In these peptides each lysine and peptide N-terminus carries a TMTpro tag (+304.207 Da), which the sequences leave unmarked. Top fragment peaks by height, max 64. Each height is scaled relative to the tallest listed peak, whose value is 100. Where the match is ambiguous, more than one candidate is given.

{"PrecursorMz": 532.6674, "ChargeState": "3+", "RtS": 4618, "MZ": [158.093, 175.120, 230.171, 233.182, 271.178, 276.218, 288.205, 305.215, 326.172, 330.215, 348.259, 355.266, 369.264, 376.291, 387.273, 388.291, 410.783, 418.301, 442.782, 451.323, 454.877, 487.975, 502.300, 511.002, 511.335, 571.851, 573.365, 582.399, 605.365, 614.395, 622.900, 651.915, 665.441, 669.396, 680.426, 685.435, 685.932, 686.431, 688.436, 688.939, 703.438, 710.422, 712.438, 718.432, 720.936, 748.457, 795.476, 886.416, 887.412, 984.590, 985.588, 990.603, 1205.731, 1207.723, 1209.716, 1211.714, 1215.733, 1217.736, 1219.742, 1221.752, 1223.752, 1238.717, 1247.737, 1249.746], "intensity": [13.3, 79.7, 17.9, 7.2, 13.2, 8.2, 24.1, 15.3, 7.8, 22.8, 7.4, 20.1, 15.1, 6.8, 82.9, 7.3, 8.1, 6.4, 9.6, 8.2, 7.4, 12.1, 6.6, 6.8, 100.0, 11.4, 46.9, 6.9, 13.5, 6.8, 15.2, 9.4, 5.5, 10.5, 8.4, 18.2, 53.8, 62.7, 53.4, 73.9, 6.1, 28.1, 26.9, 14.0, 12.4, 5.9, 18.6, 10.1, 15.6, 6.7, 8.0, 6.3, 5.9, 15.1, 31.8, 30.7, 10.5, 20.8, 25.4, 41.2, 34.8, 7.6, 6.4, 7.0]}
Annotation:
y1: 175.120
y2: 288.205
y3: 387.273
y4: 502.300
y6: 712.438
b1++: 369.264
b2++: 442.782
b5: 1209.716
b5++: 605.365
y1-NH3: 158.093
y2-NH3: 271.178
y7-CH4SO: 795.476
precursor-CH4SO+++: 511.335
int PLD: 326.172
whole tag: 305.215
Interpretation: KM(ox)PLDVLR (confidence 0.99)
Mods: oxidation on M2 | Chemical formula: C59[13C]14H128N14[15N]4O18S | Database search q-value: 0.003 | Source protein: Ras-related protein Rab-12 (Rab12, P35283) | Location: 206-213 | Taxon: Mus musculus | Observed mass: 1594.980 Da | Residues the ladder does not order: P3-L4

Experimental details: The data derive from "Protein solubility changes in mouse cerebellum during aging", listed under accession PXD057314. Sample from Mus musculus. Recorded for this sample: run type: fraction series; material: cerebellum; fraction: 20. The digestion used trypsin. Acquired on Orbitrap Exploris 480 with HCD.